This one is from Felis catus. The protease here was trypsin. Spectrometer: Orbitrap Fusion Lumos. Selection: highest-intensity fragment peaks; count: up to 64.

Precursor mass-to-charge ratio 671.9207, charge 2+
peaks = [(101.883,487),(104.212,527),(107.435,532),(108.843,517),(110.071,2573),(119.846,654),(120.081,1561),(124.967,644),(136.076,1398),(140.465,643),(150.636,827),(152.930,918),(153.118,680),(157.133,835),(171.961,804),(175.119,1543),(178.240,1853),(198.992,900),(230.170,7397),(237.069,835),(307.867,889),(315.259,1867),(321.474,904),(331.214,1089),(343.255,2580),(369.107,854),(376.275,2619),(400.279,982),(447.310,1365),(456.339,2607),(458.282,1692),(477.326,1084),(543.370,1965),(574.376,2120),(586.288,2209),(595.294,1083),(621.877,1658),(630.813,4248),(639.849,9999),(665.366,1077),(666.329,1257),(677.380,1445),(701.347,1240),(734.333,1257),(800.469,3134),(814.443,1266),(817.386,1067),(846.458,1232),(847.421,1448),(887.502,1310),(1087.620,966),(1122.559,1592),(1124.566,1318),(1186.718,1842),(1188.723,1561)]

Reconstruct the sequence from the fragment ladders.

Precursor neutral mass is 1341.827 Da (m/z 671.9207, charge state 2+).

Here is the y series, read from the C-terminus and starting from water plus a proton (19.018):
y1 376.275: +357.257 = K(+229.16)
y2 477.326: +101.051 = T
y3 574.376: +97.050 = P
y5 800.469: +226.093 = a gap that could be E + P
y6 887.502: +87.033 = S
MH+ exceeds the last y ion by 455.33, corresponding to a mass that would fit L/I + L/I, after taking off the terminal +229.16

Here is the b series, read from the N-terminus and starting from a proton (1.007):
b1 343.255: +342.248 = L/I with the terminal +229.16
b2 456.339: +113.084 = L/I
b3 543.370: +87.031 = S

Partial sequence: (+229.16)-LLS<226.093>PTK(+229.16). Read L as L or I.

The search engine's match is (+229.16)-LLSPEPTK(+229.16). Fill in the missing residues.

Gap 226.093 -> PE (226.095)
Whole peptide: calculated 1341.827 Da, measured 1341.827.

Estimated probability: 98%
Fragment ions:
  230.17 intact tag
  315.26 a1+
  343.26 b1+
  376.28 y1+
  456.34 b2+
  477.33 y2+
  543.37 b3+
  574.38 y3+
  800.47 y5+
  887.50 y6+